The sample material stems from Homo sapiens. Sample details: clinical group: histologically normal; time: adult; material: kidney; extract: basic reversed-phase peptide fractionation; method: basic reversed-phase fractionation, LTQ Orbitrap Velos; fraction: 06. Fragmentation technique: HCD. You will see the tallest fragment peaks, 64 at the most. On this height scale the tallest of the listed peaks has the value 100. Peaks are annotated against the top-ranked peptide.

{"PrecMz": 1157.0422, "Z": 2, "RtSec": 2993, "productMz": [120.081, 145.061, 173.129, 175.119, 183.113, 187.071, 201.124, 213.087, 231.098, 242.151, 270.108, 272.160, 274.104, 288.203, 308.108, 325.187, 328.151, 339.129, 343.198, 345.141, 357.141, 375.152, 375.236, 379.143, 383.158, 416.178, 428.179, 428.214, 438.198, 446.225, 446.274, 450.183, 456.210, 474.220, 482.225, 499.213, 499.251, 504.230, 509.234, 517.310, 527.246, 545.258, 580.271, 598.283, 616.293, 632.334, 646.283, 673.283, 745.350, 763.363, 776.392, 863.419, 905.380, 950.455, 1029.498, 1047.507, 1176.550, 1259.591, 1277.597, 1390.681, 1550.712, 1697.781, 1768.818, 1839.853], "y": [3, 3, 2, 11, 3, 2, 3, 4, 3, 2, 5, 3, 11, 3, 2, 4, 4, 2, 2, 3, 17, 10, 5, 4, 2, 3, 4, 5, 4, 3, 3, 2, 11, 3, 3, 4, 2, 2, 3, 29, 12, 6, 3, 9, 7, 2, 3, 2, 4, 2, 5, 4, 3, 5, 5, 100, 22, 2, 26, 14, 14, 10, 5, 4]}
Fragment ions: 120.081 -> immonium F, 145.061 -> b_2, 173.129 -> int(TV-28), 175.119 -> y_1, 183.113 -> int(TV-18), 187.071 -> int(GE), 201.124 -> int(TV), 213.087 -> int(ET-18), 231.098 -> int(ET), 242.151 -> int(VAA), 272.160 -> int(TVA), 274.104 -> b_3, 288.203 -> y_2, 308.108 -> int(FC(cam)), 328.151 -> int(TEP), 343.198 -> int(TVAA), 345.141 -> int(SDAA), 357.141 -> b_4-18, 375.152 -> b_4, 375.236 -> y_3, 379.143 -> int(AFC(cam)), 416.178 -> int(PSSGS), 446.225 -> a_5, 446.274 -> y_4, 450.183 -> int(AAFC(cam)), 456.210 -> b_5-18, 474.220 -> b_5, 517.310 -> y_5, 527.246 -> b_6-18, 545.258 -> b_6, 580.271 -> y_12-17^2+, 598.283 -> b_7-18, 616.293 -> b_7, 632.334 -> y_6, 745.350 -> b_8-18, 763.363 -> b_8, 776.392 -> y_8, 863.419 -> y_9, 905.380 -> b_9-18, 950.455 -> y_10, 1029.498 -> y_11-18, 1047.507 -> y_11, 1176.550 -> y_12, 1259.591 -> y_13-18, 1277.597 -> y_13, 1390.681 -> y_14, 1550.712 -> y_15, 1697.781 -> y_16, 1768.818 -> y_17, 1839.853 -> y_18
Assignment: SGETVAAFC(cam)LTEPSSGSDAASIR
Certainty: firm, 99%
Share of listed intensity explained: 90%
From protein: Very long-chain specific acyl-CoA dehydrogenase, mitochondrial (ACADVL, P49748)
Species: Homo sapiens
Observed mass: 2312.070 Da
Order not fixed by the main ion series: S1-G2, G16-S17